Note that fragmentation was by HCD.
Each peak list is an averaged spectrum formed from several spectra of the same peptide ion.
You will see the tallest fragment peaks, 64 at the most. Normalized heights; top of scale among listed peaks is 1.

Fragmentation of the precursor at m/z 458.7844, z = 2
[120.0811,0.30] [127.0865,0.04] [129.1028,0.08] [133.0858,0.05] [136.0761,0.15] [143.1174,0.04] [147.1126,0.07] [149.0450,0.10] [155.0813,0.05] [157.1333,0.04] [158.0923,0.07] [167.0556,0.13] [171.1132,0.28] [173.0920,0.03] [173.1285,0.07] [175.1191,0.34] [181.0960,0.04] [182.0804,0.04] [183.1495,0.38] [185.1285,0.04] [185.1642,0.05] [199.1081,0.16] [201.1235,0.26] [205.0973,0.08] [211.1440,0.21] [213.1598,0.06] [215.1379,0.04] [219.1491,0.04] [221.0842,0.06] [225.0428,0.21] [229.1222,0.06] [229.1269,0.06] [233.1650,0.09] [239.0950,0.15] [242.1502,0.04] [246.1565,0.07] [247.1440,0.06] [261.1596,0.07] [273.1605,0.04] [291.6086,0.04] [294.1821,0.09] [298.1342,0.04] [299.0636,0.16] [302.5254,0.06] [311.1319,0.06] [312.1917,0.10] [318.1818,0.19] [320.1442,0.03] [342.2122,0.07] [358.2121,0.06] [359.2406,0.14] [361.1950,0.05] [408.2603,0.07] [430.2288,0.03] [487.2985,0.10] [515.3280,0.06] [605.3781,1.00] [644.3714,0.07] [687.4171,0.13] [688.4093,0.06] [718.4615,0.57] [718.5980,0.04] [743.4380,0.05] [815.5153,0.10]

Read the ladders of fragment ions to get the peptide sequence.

The precursor sits at m/z 458.7844 with charge 2+, so the neutral mass is 915.554 Da.

The y series is read from the C-terminus and starts from water plus a proton (19.018):
y1 175.1191: +156.1013 = R
y2 246.1565: +71.0374 = A
y3 359.2406: +113.0841 = L/I
y5 605.3781: +246.1375 = tentatively F + V, order unknown
y6 718.4615: +113.0834 = L/I
y7 815.5153: +97.0538 = P
MH+ minus the last y ion: 101.05 = T

The b ladder begins at 1.007 (a proton) and is read from the N-terminus:
b2 199.1081: +198.1008 = tentatively P + T, order unknown
b3 312.1917: +113.0836 = L/I

Result: TPL(246.1375 Da)LAR, incomplete where a mass is shown. Each L may be isoleucine.

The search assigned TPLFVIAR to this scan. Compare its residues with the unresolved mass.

246.1375: FV, 246.137 by calculation
Its calculated mass is 915.554 Da, and the precursor gives 915.554.

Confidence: high
Ion assignments:
- 175.1191: y1
- 246.1565: y2
- 359.2406: y3
- 605.3781: y5
- 718.4615: y6
- 815.5153: y7
- 408.2603: y7^2+
- 199.1081: b2
- 312.1917: b3
- 158.0923: y1-NH3
- 229.1269: y2-NH3
- 342.2122: y3-NH3
- 181.0960: b2-H2O
- 294.1821: b3-H2O
- 171.1132: a2
- 157.1333: IA-CO internal
- 183.1495: PL-CO internal
- 185.1285: IA internal
- 185.1642: VI-CO internal
- 211.1440: PL internal
- 213.1598: VI internal
- 219.1491: FV-CO internal
- 233.1650: LF-CO internal
- 247.1440: FV internal
- 261.1596: LF internal
- 358.2121: PLF internal
- 120.0811: Imm-F